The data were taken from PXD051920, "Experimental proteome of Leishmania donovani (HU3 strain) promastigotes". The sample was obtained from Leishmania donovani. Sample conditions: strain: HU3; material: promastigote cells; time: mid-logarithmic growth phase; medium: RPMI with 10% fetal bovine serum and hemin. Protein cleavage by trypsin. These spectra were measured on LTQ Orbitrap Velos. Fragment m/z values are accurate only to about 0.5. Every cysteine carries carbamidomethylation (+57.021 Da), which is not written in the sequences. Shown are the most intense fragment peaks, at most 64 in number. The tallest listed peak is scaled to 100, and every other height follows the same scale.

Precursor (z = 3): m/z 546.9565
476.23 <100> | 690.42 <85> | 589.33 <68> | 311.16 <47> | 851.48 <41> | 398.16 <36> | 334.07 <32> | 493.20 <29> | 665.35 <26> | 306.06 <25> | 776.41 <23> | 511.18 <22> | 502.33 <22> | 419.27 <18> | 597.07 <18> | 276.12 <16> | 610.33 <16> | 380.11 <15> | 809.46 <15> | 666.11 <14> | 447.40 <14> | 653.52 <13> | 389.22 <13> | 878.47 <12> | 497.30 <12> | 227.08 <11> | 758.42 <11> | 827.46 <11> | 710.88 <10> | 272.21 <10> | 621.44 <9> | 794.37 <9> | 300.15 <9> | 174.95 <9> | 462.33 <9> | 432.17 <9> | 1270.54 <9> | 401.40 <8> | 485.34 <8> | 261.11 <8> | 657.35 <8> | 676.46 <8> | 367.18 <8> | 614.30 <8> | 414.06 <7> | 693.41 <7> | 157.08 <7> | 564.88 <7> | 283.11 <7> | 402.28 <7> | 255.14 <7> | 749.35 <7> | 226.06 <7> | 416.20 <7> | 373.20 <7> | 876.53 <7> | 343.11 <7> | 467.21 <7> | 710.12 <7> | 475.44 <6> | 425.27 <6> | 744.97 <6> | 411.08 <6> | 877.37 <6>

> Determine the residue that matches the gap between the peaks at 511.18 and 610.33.
The residue mass of valine (V) is 99.07, which matches the gap of 99.15.

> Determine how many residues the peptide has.
The peptide has 14 residues.

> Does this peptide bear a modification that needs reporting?
Yes. To report: acetylation on the N-terminus.

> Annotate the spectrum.
* 157.08 = y(1)-H2O
* 255.14 = y(2)-NH3
* 272.21 = y(2)
* 283.11 = a(2)
* 311.16 = b(2)
* 380.11 = b(3)-H2O
* 398.16 = b(3)
* 419.27 = y(3)
* 475.44 = b(8)²⁺
* 476.23 = y(4)
* 493.20 = b(4)-H2O
* 511.18 = b(4)
* 564.88 = y(10)²⁺
* 589.33 = y(5)
* 610.33 = b(5)
* 621.44 = y(11)²⁺
* 665.35 = y(12)²⁺
* 690.42 = y(6)
* 693.41 = b(6)-H2O
* 794.37 = b(7)-H2O
* 809.46 = y(7)-H2O
* 827.46 = y(7)

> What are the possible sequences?
#1 [Acetyl]-MHSLVTTHTLGFPR (high, 99%)

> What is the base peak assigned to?
That peak, m/z 476.23, is y(4): the last 4 residues (GFPR), charge 1+.